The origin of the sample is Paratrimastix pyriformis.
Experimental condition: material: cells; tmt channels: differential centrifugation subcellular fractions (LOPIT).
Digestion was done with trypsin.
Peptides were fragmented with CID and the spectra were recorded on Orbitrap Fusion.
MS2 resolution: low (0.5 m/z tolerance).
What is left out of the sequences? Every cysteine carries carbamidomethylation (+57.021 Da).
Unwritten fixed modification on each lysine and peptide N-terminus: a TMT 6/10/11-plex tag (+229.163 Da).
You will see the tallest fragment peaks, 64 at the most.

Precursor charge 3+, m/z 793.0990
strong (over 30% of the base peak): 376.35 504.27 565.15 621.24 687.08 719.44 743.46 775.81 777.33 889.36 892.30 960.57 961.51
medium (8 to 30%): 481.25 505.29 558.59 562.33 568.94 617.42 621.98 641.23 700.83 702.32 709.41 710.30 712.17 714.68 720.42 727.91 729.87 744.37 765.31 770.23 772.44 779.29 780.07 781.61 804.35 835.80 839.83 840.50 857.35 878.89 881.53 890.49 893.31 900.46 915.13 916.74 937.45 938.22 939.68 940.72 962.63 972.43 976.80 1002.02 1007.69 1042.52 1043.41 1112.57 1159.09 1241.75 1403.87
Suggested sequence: GAPWTFAPALMLDCLQK
Chance of being right: 0.99
Not ruled out: n/a
Explained intensity: 46% | Cleavages seen: 11 of 16 | Source protein: ATP-dependent kinase YFH7 (PAPYR_8990, A0ABQ8U9J6) | Organism: Paratrimastix pyriformis | Precursor neutral mass: 2376.275 Da
Fragment matches: 376.35: y1 | 504.27: y2 | 505.29: y2 iso1 | 565.15: b9^2 | 568.94: y7^2 | 617.42: y3 | 621.24: b10^2 | 641.23: b4 | 687.08: b11^2 | 709.41: y10^2 | 743.46: b12^2 | 777.33: y4 | 889.36: b6 | 892.30: y5 | 893.31: y5 iso1 | 937.45: b15^2 | 960.57: b7 | 961.51: b7 iso1 | 1241.75: b10